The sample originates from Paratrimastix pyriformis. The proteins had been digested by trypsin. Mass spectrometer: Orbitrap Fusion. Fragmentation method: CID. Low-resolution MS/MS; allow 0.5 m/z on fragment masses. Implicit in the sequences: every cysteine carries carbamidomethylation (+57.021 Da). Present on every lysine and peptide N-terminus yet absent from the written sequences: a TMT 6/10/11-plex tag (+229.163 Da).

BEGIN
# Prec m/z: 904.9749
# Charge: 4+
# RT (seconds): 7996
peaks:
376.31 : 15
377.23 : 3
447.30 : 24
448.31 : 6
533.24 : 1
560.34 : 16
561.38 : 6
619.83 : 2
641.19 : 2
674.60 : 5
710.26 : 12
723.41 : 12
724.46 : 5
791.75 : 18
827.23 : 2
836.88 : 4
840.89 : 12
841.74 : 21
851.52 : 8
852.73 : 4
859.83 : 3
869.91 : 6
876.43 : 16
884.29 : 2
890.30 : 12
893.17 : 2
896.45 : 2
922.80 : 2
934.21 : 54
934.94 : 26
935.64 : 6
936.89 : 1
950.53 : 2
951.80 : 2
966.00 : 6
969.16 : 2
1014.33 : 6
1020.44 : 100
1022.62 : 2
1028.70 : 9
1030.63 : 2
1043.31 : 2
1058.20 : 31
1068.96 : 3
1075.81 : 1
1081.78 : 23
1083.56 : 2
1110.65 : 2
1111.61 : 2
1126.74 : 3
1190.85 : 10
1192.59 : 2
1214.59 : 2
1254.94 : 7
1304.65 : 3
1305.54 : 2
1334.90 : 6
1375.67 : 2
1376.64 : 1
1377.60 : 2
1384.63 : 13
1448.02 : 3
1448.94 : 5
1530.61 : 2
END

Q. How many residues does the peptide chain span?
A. The peptide has 28 residues.

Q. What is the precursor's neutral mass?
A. 3615.870 Da. Working: subtract the proton mass 1.00728 from the m/z, then multiply by 4.

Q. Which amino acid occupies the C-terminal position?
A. Lysine (K).

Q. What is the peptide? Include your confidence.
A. IVEIENHIGLAYVGEPGDDQQCVQYLAK
Probability: 99%
Also possible: -

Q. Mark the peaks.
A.
- 376.31: y_1
- 377.23: y_1 M+1
- 447.30: y_2
- 448.31: y_2 M+1
- 560.34: y_3
- 561.38: y_3 M+1
- 674.60: b_10(2+)
- 710.26: b_11(2+)
- 723.41: y_4
- 724.46: y_4 M+1
- 791.75: b_12(2+)
- 840.89: b_13(2+)
- 851.52: y_5
- 876.43: y_13(2+)
- 934.21: b_15(2+)
- 935.64: y_23(3+)
- 950.53: y_6
- 1110.65: y_7

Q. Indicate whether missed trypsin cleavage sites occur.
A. None were missed.

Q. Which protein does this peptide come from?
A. Proteasome subunit beta (PAPYR_10881, A0ABQ8UAQ3), residues 35 to 62.

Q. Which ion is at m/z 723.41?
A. m/z 723.41 is identified as y_4, representing the last 4 residues (YLAK), charge 1+.

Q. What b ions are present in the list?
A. b10, b11, b12, b13 and b15.